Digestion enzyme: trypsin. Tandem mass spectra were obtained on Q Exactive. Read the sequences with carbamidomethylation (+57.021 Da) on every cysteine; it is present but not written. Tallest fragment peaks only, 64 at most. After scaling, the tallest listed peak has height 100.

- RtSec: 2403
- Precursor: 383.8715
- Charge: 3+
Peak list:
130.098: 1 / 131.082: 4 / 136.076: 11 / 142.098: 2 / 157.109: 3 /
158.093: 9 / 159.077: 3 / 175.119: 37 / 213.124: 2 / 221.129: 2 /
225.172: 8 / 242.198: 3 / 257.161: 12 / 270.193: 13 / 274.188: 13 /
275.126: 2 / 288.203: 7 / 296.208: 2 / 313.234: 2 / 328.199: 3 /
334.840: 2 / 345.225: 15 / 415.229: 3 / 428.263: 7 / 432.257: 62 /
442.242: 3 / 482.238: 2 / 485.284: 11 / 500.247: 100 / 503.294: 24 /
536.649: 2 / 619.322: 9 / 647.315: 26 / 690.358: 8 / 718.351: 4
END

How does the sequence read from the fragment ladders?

The neutral mass is 1148.593 Da for the 3+ precursor at m/z 383.8715.

y ions, from the C-terminus, starting at water plus a proton (19.018):
y1 175.119: +156.101 = R
y2 274.188: +99.069 = V
y3 345.225: +71.037 = A
y4 432.257: +87.032 = S
y5 503.294: +71.037 = A
Last y ion to whole peptide (MH+): 646.31 = a stretch that the mass alone does not identify

b-ion series, N-terminus onward, starting at 1.007 (a proton):
b2 270.193: +269.186 = possibly L/I + R (order not shown)
b4 500.247: +230.054 = perhaps D + D
b5 647.315: +147.068 = F
b6 718.351: +71.036 = A

Sequence with mass gaps: [269.186][230.054]FASAVR.

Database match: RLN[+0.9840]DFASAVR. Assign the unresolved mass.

RL accounts for the 269.186 gap (calc. 269.185).
N[+0.9840]D accounts for the 230.054 gap (calc. 230.054).
The whole peptide comes to 1148.594 Da, against 1148.593 measured.

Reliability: confident
Fragment matches: internal AS-CO 131.082; y1-H2O 157.109; y1-NH3 158.093; internal AS 159.077; y1 175.119; a2 242.198; y2-NH3 257.161; b2 270.193; y2 274.188; y3-NH3 328.199; y3 345.225; y4-NH3 415.229; y4 432.257; b4-H2O 482.238; y5-H2O 485.284; b4 500.247; y5 503.294; a5 619.322; b5 647.315; a6 690.358; b6 718.351